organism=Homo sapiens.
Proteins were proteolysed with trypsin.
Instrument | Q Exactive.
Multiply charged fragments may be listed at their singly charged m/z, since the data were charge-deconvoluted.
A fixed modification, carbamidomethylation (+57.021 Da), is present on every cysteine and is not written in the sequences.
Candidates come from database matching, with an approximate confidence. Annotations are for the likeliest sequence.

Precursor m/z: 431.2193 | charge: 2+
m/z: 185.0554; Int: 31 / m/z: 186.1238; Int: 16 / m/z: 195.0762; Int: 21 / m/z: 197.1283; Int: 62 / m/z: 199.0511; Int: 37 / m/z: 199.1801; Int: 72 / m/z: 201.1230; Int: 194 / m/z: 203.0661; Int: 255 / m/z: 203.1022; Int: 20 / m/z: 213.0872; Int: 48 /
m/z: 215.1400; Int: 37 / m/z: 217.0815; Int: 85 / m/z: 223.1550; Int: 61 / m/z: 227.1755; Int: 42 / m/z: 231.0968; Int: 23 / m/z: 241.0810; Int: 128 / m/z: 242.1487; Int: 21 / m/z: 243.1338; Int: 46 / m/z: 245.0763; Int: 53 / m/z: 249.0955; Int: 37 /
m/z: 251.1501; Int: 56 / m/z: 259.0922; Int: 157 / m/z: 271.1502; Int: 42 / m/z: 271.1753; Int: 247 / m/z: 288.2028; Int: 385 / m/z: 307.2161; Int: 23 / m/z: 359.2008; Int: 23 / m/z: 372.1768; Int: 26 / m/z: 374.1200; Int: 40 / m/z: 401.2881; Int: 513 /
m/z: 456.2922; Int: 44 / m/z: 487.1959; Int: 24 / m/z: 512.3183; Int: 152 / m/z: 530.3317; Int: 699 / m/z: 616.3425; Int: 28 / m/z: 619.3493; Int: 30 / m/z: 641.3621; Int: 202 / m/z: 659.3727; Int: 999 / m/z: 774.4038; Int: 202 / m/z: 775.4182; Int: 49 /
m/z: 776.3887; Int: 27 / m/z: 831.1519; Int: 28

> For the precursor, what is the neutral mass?
First m/z − 1.00728, then × 2: 860.424 Da.

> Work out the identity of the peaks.
185.0554 (b2-H2O), 199.1801 (internal LL-CO), 203.0661 (b2), 215.1400 (internal EL-CO), 217.0815 (internal SE), 227.1755 (internal LL), 231.0968 (internal EE-CO), 241.0810 (internal EE-H2O), 243.1338 (internal EL), 259.0922 (internal EE), 271.1753 (y2-NH3), 288.2028 (y2), 372.1768 (internal EEL), 401.2881 (y3), 512.3183 (y4-H2O), 530.3317 (y4), 641.3621 (y5-H2O), 659.3727 (y5)

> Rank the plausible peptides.
  DSEELLR (95%)

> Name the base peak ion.
The peak at m/z 659.3727 is assigned to y5, which represents the last 5 residues (EELLR), charge 1+.

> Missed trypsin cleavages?
Missed sites: 0.